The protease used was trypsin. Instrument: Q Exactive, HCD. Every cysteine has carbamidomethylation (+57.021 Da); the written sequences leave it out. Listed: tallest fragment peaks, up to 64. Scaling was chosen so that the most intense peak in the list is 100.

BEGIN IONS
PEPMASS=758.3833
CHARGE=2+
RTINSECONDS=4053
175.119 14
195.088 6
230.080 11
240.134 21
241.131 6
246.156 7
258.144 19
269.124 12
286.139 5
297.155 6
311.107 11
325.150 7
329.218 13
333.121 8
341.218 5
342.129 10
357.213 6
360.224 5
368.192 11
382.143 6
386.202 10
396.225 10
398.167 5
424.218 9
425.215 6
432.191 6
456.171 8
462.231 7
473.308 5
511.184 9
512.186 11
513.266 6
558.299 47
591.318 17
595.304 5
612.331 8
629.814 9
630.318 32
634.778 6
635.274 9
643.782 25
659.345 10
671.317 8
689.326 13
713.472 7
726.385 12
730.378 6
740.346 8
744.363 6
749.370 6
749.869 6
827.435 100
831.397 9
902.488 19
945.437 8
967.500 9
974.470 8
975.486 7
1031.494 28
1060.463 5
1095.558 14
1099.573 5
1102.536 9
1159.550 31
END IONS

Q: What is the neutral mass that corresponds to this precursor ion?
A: With 1.00728 as the proton mass, (m/z − 1.00728) × 2 = 1514.752 Da.

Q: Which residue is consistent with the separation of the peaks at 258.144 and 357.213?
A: A difference of 99.069 is observed; it matches valine (V), residue mass 99.068.

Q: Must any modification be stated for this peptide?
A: Yes. What should be reported: oxidation on M8.

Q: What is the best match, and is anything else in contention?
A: VSAVGAGM[+15.9949]PATPGTAGR (confident, 99%)

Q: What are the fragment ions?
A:
m/z 175.119: y1
m/z 240.134: b3-H2O
m/z 258.144: b3
m/z 329.218: a4
m/z 333.121: internal GAGM[+15.9949]
m/z 357.213: b4
m/z 396.225: b5-H2O
m/z 424.218: internal PATPG
m/z 558.299: y6
m/z 629.814: y14 2+
m/z 659.345: y7
m/z 671.317: b8-H2O
m/z 689.326: b8
m/z 726.385: precursor-CH4SO 2+
m/z 730.378: y8
m/z 749.370: precursor-H2O 2+
m/z 749.869: precursor-NH3 2+
m/z 827.435: y9
m/z 967.500: y11-CH4SO
m/z 974.470: y10
m/z 1031.494: y11
m/z 1095.558: y13-CH4SO
m/z 1102.536: y12
m/z 1159.550: y13

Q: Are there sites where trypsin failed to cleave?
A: No.

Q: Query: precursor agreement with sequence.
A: By calculation the m/z is 758.3828, which means an error of +0.6 ppm.

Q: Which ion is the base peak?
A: What appears at m/z 827.435 is y9, namely the last 9 residues (PATPGTAGR), charge 1+.

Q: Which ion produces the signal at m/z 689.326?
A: The identity of the m/z 689.326 peak is b8: the first 8 residues (VSAVGAGM), charge 1+.